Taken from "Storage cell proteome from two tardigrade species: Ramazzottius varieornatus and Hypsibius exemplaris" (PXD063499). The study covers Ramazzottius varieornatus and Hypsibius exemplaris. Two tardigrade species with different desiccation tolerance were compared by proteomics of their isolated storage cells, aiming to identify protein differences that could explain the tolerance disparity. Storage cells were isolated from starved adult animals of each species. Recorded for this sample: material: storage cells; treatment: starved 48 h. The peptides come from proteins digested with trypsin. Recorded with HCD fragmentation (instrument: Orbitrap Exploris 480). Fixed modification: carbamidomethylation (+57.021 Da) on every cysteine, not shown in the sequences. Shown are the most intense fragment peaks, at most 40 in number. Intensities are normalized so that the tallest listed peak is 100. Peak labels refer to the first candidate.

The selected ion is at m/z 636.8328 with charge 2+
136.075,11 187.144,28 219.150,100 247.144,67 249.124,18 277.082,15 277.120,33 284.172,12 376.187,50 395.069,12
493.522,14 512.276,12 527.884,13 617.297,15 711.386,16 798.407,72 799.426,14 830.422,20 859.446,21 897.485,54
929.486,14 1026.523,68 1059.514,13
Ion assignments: 219.150 is a2, 247.144 is b2, 249.124 is internal FE-CO, 277.120 is internal FE, 284.172 is y2, 376.187 is b3, 512.276 is y4, 711.386 is y6, 798.407 is y7, 897.485 is y8, 1026.523 is y9
Peptide call: VFEVSQADLHK
Confidence in the match: 99%
Not ruled out: -
Mods: none
Precursor mass error: +0.0 ppm
Explained intensity: 72%
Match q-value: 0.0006
Organism: Hypsibius exemplaris